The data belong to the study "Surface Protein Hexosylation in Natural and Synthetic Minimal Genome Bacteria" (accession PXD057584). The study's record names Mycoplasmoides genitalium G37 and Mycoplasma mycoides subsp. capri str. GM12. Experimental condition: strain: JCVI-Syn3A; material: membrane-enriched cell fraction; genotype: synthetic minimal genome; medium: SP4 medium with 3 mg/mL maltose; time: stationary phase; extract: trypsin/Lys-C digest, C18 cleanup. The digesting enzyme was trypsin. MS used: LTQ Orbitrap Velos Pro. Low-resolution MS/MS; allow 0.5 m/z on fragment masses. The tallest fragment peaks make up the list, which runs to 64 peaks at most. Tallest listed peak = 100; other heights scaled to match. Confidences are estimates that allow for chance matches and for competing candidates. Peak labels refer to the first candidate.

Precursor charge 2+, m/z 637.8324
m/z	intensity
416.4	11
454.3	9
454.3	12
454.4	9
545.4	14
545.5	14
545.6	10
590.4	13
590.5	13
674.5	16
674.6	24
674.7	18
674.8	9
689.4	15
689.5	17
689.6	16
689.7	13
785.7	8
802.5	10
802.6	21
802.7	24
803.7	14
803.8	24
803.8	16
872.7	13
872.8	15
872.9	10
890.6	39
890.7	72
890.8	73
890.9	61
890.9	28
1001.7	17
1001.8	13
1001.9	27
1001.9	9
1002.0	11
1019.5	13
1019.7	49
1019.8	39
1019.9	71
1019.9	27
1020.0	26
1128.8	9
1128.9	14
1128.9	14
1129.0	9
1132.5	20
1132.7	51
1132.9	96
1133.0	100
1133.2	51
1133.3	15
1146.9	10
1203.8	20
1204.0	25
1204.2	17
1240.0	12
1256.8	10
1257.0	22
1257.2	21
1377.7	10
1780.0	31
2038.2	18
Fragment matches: 416.4 [y3], 545.5 [y4], 674.6 [y5], 890.8 [y7], 1019.9 [y8], 1133.0 [y9], 1204.0 [y10], 1128.9 [b10], 785.7 [y6-H2O], 872.8 [y7-H2O], 1001.7 [y8-H2O], 454.3 [b5-H2O]
Hits:
* AAIESEEELRK	probable
Modified residues: none; Bonds covered: 8 of 10; Protein match: Cell division protein FtsZ (ftsZ, A0AAE2EJT1); Observed mass: 1273.650 Da; Peptide ends: one end was not made by the enzyme